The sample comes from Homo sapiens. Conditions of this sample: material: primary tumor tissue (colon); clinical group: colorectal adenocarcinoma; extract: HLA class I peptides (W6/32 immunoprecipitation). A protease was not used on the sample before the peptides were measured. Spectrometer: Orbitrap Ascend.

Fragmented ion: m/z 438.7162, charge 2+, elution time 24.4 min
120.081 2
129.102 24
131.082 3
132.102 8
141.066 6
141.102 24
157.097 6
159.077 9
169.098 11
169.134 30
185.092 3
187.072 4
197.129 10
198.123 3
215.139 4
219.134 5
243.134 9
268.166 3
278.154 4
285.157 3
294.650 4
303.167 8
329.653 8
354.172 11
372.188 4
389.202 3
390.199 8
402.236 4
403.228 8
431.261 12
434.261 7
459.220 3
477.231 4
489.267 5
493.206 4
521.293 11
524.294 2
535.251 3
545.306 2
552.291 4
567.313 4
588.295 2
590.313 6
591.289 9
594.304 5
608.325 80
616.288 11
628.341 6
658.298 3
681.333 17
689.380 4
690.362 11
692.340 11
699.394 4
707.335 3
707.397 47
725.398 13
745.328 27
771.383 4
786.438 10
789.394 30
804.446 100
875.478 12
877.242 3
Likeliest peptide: SPM[Oxidation]RGAEL
Confidence in the match: 99%
Alternative assignments: none close
Chemical formula: C35H61N11O13S | Intensity explained: 22% | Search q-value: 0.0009 | Source protein: Transcobalamin-2 (TCN2, P20062) | Position in protein: 256-263 | Species: Homo sapiens | Precursor neutral mass: 875.418 Da | Order not shown by the fragments: G5-A6
Interpreted peaks: y7 = 789.39; b7 = 745.33; b7-CH4SO = 681.33; y7-CH4SO = 725.40; b6 = 616.29; y6 = 692.34; y2-H2O = 243.13; y1 = 132.10; y6-CH4SO = 628.34; a2 = 157.10; y7-H2O = 771.38; b6-CH4SO = 552.29; b2 = 185.09; y4 = 389.20; y5 = 545.31; a6 = 588.30
Another precursor seems to contribute: APVSSKSSL, 2+, precursor 438.25. Ions: b2 = 169.10; y2 = 219.13; b3 = 268.17; y4 = 434.26; y5 = 521.29; y6 = 608.33; y7 = 707.40; y8 = 804.45